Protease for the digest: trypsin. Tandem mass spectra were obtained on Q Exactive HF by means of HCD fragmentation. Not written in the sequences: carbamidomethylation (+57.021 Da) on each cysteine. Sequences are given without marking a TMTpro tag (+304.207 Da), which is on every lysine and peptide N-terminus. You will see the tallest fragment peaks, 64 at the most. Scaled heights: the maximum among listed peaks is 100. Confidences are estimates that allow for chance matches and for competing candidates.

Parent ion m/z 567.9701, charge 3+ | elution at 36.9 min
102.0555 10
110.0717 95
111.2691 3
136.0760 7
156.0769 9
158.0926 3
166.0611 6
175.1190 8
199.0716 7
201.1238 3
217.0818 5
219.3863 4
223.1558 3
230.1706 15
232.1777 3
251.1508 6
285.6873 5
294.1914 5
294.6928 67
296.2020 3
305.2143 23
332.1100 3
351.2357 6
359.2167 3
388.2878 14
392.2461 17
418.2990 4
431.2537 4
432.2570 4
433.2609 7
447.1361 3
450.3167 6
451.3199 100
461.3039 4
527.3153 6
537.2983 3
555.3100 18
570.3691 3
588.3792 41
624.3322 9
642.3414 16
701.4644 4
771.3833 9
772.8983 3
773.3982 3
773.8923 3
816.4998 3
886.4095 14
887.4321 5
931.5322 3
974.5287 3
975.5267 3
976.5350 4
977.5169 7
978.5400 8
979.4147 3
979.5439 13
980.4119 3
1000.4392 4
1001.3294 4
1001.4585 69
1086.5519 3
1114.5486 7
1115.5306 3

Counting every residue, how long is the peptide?
Residue count: 9.

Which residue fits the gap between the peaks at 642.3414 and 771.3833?
The interval measures 129.0419 and matches glutamate (E), residue mass 129.0426.

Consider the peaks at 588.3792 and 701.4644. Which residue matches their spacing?
A gap of 113.0852 fits leucine or isoleucine (L/I), residue mass 113.0841.

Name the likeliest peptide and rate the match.
SYSEDDIHK (99%)

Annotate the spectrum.
102.0555 (Imm-E); 110.0717 (Imm-H); 136.0760 (Imm-Y); 199.0716 (internal SE-18); 217.0818 (internal SE); 223.1558 (internal IH-28); 251.1508 (internal IH); 294.6928 (y2^2); 305.2143 (tag ion); 332.1100 (internal SED); 351.2357 (y3^2); 392.2461 (b1); 447.1361 (internal SEDD); 451.3199 (y1); 527.3153 (a2); 537.2983 (b2-18); 555.3100 (b2); 570.3691 (y2-18); 588.3792 (y2); 624.3322 (b3-18); 642.3414 (b3); 701.4644 (y3); 771.3833 (b4); 886.4095 (b5)

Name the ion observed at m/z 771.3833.
m/z 771.3833, ion b4, the first 4 residues (SYSE), charge 1+.

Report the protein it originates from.
YTH domain-containing protein ECT3 (ECT3, F4K1Z0), residues 268 to 276; number of other genes with the same peptide: 9.

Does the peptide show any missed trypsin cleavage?
Zero missed sites.

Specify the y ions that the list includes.
y1, y2 and y3.